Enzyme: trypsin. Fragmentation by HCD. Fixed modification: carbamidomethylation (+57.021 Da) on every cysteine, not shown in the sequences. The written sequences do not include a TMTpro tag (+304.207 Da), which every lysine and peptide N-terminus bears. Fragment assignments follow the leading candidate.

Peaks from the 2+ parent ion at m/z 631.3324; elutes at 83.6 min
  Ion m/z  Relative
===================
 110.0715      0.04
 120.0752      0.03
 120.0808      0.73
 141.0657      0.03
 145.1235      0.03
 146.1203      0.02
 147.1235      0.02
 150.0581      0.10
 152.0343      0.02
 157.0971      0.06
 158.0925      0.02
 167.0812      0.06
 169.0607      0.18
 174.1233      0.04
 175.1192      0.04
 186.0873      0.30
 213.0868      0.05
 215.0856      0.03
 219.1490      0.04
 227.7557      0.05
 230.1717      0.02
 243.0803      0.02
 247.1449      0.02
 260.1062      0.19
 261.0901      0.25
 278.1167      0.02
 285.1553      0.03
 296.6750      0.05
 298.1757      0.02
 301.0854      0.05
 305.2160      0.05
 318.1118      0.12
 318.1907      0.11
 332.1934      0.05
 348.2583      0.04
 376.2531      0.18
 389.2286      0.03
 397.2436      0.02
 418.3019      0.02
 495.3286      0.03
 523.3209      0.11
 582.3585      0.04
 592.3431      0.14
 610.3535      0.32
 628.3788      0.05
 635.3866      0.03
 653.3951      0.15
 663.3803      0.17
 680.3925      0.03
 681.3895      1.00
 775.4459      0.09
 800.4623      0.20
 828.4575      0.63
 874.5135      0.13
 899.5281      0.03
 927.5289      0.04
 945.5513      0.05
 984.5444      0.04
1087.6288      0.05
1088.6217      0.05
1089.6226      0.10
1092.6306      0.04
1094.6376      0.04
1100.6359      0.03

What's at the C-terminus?
M = methionine.

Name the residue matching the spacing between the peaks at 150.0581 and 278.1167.
A residue mass of 128.0586, that of glutamine (Q), matches the observed gap of 128.0586.

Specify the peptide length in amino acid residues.
A total of 9 residues.

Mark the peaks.
y1 +M 150.0581
y2 +Q 278.1167
b1 +A 376.2531
b2 +F 523.3209
b3 +S 610.3535
b4 +A 681.3895
b5 +F 828.4575
b6 +V 927.5289
b7 +G 984.5444
y2-H2O 260.1062
y2-NH3 261.0901
y3-NH3 318.1118
b3-H2O 592.3431
b4-H2O 663.3803
a1 348.2583
a2 495.3286
a3 582.3585
a4 653.3951
a5 800.4623
a6 899.5281
int. VG 157.0971
int. GQ-CO 158.0925
int. GQ 186.0873
int. FV-CO 219.1490
int. FV 247.1449
int. VGQ 285.1553
imm(F) 120.0808
whole tag 305.2160

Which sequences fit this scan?
* AFSAFVGQM | firm

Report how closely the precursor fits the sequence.
The calculated m/z is 631.3321, so the error is +0.4 ppm.

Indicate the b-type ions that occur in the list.
b1, b2, b3, b4, b5, b6 and b7.

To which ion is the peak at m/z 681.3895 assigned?
The ion at m/z 681.3895 is b4, corresponding to the first 4 residues (AFSA), charge 1+.

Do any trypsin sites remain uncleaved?
None.